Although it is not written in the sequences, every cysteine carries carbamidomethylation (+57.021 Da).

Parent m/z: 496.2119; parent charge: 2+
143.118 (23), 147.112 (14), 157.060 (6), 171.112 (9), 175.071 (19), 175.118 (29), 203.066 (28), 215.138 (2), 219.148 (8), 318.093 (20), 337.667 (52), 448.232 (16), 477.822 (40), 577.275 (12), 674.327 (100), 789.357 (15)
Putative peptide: SDDPEICR [firm]
Modified residues: only the fixed ones | Precursor error: +1.6 ppm | Observed mass: 990.409 Da | Peptide ends: one end was not made by the enzyme | Order not shown by the fragments: S1-D2, I6-C7
Peak annotations: 175.118 y1, 448.232 y3, 577.275 y4, 674.327 y5, 337.667 y5(2+), 789.357 y6, 203.066 b2, 318.093 b3, 175.071 a2

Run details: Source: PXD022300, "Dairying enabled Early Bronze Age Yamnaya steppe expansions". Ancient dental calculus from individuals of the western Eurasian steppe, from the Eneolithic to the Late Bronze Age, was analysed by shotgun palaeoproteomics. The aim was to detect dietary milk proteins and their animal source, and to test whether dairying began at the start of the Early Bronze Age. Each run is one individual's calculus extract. Recorded for this sample: organism: Homo sapiens; material: dental calculus (ancient). Proteolysis: trypsin. Note that the instrument was Q Exactive HF.